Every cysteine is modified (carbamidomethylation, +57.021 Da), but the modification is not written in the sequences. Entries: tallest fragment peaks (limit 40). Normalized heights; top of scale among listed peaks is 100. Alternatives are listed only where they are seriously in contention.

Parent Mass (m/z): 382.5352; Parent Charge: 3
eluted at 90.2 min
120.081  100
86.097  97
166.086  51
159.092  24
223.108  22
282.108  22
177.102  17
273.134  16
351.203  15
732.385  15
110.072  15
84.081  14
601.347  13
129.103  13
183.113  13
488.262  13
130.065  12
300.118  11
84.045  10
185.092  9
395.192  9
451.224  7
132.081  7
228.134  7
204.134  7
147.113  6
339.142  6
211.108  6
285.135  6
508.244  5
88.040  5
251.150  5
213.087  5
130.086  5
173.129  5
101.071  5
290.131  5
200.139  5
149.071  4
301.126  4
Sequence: LNWMLHFGK - 99%
Calculated mass: 1144.5852 Da | Bonds covered: 7 of 8 | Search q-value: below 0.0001 | Protein match: 2-hydroxyacyl-CoA lyase 1 (NEMVEDRAFT_v1g170004, A7SFE8) | Residues: 278-286 | Taxon: Nematostella vectensis | Neutral mass: 1144.584 Da | Residues the ladder does not order: L1-N2
Fragment ions:
| m/z | ion |
|---|---|
| 147.113 | y1 |
| 204.134 | y2 |
| 351.203 | y3 |
| 488.262 | y4 |
| 601.347 | y5 |
| 732.385 | y6 |
| 228.134 | b2 |
| 129.103 | y1-18 |
| 130.086 | y1-17 |
| 451.224 | y7-17^2+ |
| 508.244 | y8-17^2+ |
| 211.108 | b2-17 |
| 200.139 | a2 |
| 251.150 | internal LH |
| 285.135 | internal HF |
| 84.081 | immonium K-17 |
| 86.097 | immonium L/I |
| 110.072 | immonium H |
| 120.081 | immonium F |
| 159.092 | immonium W |

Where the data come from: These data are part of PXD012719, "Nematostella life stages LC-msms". The origin of the sample is Nematostella vectensis. The enzyme used for digestion was trypsin. MS instrument: Q Exactive | fragmentation: HCD.